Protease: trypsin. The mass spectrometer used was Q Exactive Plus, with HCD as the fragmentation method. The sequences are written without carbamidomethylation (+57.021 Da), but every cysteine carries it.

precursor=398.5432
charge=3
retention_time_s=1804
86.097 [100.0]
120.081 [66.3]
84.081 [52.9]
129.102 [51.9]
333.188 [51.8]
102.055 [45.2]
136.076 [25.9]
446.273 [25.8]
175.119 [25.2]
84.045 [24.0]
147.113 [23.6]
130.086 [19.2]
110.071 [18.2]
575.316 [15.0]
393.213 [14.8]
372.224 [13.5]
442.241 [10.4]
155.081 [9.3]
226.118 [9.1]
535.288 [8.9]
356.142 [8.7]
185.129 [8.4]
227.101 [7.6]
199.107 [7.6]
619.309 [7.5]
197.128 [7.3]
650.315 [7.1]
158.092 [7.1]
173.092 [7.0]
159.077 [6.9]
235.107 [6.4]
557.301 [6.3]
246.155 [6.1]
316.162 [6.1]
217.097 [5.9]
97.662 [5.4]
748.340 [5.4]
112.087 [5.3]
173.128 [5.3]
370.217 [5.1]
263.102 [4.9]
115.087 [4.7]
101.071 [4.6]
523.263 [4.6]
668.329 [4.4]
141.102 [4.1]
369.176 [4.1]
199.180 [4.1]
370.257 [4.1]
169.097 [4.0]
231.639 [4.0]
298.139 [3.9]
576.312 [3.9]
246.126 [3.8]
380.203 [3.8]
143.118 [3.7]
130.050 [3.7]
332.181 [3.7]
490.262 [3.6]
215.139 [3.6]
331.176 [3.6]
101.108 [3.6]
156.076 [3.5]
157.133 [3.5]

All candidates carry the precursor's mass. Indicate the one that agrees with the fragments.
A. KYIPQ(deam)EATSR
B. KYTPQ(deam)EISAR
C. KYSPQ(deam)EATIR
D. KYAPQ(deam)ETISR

Best fit: B

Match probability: 98%
Fragment ions:
ion	m/z
imm E-H2O	84.045
imm K-NH3	84.081
imm L/I	86.097
a1	101.108
imm E	102.055
imm R-NH3	112.087
imm Y	136.076
y1-NH3	158.092
y1	175.119
y2	246.155
y3-NH3	316.162
y3	333.188
internal PQ(deam)E	356.142
b3	393.213
y4	446.273
b4	490.262
y5-H2O	557.301
y5	575.316
b5	619.309
b6	748.340